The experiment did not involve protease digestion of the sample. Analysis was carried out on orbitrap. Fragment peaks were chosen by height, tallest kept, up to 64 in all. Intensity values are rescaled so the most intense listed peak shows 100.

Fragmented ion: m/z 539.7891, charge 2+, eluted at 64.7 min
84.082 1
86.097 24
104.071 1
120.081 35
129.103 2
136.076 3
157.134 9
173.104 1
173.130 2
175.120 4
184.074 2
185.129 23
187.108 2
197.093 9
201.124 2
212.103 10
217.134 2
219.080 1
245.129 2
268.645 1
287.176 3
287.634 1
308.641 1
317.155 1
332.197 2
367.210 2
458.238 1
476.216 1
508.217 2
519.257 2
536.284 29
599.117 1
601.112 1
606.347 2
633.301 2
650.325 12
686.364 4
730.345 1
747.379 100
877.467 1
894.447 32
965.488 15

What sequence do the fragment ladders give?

Neutral precursor mass: 1077.564 Da, from m/z 539.7891 at charge 2+.

Starting from water plus a proton (19.018), the y series reads from the C-terminus:
y1 175.120: +156.102 = R
y ion 536.284: +361.164 = a gap, not read here
y ion 650.325: +114.041 = N
y ion 747.379: +97.054 = P
y ion 894.447: +147.068 = F
y ion 965.488: +71.041 = A
Mass difference, last y ion to MH+: 113.08 = L/I

Stepping through the b ions from the N-terminus, beginning from a proton (1.007):
b2 185.129: +184.122 = possibly A + L/I
b3 332.197: +147.068 = F

These steps get as far as LAFPN<361.164>R, leaving the gaps open. I and L are not distinguished.

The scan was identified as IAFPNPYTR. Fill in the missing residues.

- PYT: calculated 361.164, observed 361.164
Calculated mass 1077.561 Da; observed 1077.564 Da.

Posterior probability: 0.99
Peak labels:
m/z 175.120: y1
m/z 536.284: y4
m/z 268.645: y4(2+)
m/z 650.325: y5
m/z 747.379: y6
m/z 894.447: y7
m/z 965.488: y8
m/z 185.129: b2
m/z 332.197: b3
m/z 519.257: y4-NH3
m/z 633.301: y5-NH3
m/z 317.155: y5-NH3(2+)
m/z 157.134: a2
m/z 212.103: int. PN
m/z 217.134: int. FP-CO
m/z 245.129: int. FP
m/z 476.216: int. NPYT
m/z 86.097: imm(L/I)
m/z 120.081: imm(F)
m/z 136.076: imm(Y)